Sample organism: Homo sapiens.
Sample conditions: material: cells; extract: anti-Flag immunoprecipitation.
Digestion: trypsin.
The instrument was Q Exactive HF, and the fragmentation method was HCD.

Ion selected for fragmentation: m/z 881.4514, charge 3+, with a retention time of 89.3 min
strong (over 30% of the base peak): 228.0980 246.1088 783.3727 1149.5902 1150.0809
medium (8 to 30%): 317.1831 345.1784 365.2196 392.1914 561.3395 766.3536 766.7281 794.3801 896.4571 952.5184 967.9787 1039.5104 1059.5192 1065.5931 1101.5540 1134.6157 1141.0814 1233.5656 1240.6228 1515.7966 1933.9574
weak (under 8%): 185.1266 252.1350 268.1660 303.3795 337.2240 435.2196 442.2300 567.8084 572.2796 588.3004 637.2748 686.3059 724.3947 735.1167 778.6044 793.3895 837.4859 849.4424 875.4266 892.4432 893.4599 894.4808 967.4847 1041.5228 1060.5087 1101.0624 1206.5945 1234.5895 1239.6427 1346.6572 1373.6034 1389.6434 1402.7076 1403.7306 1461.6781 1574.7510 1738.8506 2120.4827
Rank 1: SSAVPPGLPVYLDLC[Propionamide]YIPNHSNSK (strong, 90%)
PTMs: propionamide on C15
Calculated mass: 2641.3210 Da
Precursor error: +4.3 ppm
Intensity explained: 57%
Cleavages seen: 13 of 23
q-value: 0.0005
Organism: Homo sapiens
Order taken from the database: S1-A3, P6-L8, P9-Y11, P18-N19, S21-K24
Marked peaks:
228.0980: b3-H2O
246.1088: b3
252.1350: internal PPG
268.1660: internal AVP
317.1831: a4
345.1784: b4
365.2196: internal AVPP
392.1914: y7++
435.2196: y4
442.2300: b5
561.3395: internal PPGLPV
572.2796: y5
588.3004: internal PVYLD
766.3536: y7-NH3
783.3727: y7
896.4571: y8
967.4847: y16++
967.9787: y16++ 13C
1041.5228: y9-H2O
1059.5192: y9
1101.0624: y19++
1141.0814: y20-NH3++
1149.5902: y20++
1233.5656: y10
1346.6572: y11
1461.6781: y12
1574.7510: y13
1933.9574: y16